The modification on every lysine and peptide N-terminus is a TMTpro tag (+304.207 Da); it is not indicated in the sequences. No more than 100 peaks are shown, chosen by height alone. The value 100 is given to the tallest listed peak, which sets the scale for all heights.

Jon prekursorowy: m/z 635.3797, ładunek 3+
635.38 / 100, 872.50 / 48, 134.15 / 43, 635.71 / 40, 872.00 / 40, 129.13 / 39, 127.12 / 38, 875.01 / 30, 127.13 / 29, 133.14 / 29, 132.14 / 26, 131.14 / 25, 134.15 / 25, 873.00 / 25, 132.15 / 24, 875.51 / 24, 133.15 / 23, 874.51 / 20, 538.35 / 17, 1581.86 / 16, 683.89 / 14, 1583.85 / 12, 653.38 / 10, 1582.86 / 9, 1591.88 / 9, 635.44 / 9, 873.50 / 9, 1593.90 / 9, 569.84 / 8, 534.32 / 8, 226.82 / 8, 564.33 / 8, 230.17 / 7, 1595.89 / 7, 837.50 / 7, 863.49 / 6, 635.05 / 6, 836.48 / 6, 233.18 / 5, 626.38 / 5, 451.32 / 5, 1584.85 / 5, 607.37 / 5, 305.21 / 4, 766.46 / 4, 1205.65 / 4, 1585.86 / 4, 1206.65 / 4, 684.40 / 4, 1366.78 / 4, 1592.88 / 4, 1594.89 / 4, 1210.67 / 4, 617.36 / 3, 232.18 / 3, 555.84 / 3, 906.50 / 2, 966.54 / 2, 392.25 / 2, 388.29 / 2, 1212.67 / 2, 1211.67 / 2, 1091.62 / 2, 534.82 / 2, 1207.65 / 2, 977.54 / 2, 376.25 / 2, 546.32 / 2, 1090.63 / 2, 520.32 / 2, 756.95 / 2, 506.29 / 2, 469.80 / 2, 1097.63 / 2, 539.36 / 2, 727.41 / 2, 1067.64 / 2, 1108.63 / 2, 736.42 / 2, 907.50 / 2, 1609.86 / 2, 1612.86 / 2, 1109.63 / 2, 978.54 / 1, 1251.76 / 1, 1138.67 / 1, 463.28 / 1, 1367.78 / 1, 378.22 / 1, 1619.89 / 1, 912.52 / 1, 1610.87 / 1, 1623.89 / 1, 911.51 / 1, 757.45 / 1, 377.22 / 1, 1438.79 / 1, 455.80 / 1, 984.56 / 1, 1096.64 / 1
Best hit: SNKEAIDSK
Assignment confidence: very strong, 99%
PTMs: only the fixed ones
Formula: C64[13C]21H145N15[15N]6O26
Monoisotopic mass: 1903.1196 Da
Precursor mass error: -1.2 ppm
Share of listed intensity explained: 58%
Organism: Bdellovibrio bacteriovorus
Order not fixed by the main ion series: none
Peak labels: {"635.38": "prec^3", "134.15": "reporter ion", "635.71": "prec^3 M+1", "129.13": "reporter ion", "127.12": "reporter ion", "127.13": "reporter ion", "133.14": "reporter ion", "132.14": "reporter ion", "131.14": "reporter ion", "134.15": "reporter ion", "132.15": "reporter ion", "133.15": "reporter ion", "538.35": "y2", "683.89": "b7^2", "653.38": "y3", "569.84": "b5^2", "534.32": "b4^2", "837.50": "y5", "626.38": "b6^2", "451.32": "y1", "305.21": "cleaved tag", "766.46": "y4", "684.40": "b7^2 M+1", "1366.78": "b7", "966.54": "y6", "392.25": "b1", "534.82": "b4^2 M+1", "756.95": "y8^2", "506.29": "b2", "469.80": "b3^2", "539.36": "y2 M+1", "727.41": "b8^2", "1067.64": "b4", "1251.76": "b6", "1138.67": "b5", "1367.78": "b7 M+1", "757.45": "y8^2 M+1"}

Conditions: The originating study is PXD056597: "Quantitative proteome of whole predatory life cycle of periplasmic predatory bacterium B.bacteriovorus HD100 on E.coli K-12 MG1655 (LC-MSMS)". The biological source of the sample is Bdellovibrio bacteriovorus HD100. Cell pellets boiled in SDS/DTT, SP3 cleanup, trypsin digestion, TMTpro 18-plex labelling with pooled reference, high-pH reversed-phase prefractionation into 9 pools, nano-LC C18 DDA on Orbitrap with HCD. Sample details: strain: HD100 and K-12 MG1655; material: cell pellet; genotype: wild type; medium: Ca/HEPES buffer. Proteolysis was carried out with trypsin. Spectra from Orbitrap Fusion Lumos.